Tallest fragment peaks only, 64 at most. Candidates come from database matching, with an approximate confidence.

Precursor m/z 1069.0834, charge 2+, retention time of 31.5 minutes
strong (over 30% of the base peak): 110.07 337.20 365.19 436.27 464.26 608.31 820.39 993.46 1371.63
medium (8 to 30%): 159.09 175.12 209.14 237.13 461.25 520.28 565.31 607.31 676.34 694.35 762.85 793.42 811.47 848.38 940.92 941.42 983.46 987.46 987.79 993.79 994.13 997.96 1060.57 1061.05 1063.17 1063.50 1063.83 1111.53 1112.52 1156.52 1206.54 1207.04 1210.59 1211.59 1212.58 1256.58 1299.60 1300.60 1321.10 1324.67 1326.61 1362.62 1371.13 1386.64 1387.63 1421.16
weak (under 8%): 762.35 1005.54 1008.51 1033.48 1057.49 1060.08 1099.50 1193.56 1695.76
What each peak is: y4 520.28, y5 607.31, p-H2O²⁺ 1060.08, p-NH3²⁺ 1060.57
Matches: {"SIERLVYLEGIEKSPEFK": "tentative, 60%"}
Likely also present: AGVHVTEVTNMAIWGNHSSTQYPDFTNAR (3+), giving y1 175.12, b4 365.19, b5 464.26, b6 565.31, y5 608.31, b7 694.35, b8 793.42, y7 820.39, y8 983.46, b10 1008.51, b12 1210.59, y11 1299.60, y12 1386.64

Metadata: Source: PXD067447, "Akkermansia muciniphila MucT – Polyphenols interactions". Sample origin: Akkermansia muciniphila ATCC BAA-835. Sample conditions: strain: MucT (ATCC BAA-835); material: cells; medium: basal medium; treatment: vehicle control; time: 21 h. The digestion used trypsin. Acquisition details: instrument Orbitrap Exploris 480, fragmentation HCD.